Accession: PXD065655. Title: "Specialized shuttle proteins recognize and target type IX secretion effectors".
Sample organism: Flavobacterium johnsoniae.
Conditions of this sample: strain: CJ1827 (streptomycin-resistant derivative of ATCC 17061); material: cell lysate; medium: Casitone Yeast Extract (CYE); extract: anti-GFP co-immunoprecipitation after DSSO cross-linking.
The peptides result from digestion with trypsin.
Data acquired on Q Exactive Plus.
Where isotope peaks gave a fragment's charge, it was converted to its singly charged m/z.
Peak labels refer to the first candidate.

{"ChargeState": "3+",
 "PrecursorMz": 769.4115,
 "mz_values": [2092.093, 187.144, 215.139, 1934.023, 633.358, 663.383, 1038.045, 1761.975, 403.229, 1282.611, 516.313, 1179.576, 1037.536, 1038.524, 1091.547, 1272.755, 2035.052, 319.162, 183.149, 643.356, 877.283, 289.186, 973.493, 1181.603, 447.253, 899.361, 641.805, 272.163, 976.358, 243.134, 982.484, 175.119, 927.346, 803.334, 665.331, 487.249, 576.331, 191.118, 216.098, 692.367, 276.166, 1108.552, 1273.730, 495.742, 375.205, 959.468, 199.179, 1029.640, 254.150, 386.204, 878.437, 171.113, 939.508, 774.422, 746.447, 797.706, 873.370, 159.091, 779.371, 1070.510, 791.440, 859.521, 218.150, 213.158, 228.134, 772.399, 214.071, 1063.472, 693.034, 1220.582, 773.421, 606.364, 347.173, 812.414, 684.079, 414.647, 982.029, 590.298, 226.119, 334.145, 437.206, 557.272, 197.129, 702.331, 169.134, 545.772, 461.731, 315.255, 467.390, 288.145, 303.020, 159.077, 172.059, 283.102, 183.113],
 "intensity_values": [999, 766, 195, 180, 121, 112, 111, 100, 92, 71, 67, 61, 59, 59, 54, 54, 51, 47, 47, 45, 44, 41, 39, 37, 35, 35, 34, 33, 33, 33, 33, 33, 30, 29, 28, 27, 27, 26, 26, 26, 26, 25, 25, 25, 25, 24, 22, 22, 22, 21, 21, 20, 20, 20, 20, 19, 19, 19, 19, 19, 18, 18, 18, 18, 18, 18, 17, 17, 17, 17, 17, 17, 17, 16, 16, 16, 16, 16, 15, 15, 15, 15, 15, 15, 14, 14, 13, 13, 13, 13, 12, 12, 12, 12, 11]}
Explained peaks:
2092.093: y_19
187.144: a_2
215.139: b_2
1934.023: y_17
633.358: y_5
1038.045: y_19-NH3 2+
1761.975: y_15
1037.536: y_19-H2O 2+
1272.755: y_11
2035.052: y_18
319.162: y_2
447.253: y_3
272.163: b_3
487.249: SVKD(cam) internal
216.098: GTG internal
1029.640: y_9
254.150: b_3-H2O
171.113: LG internal
746.447: y_6
859.521: y_7
197.129: b_2-H2O
159.077: GT internal
Match: TLGTGDFENVKDGLLISVKD(cam)K (70%)
Measured neutral mass: 2305.213 Da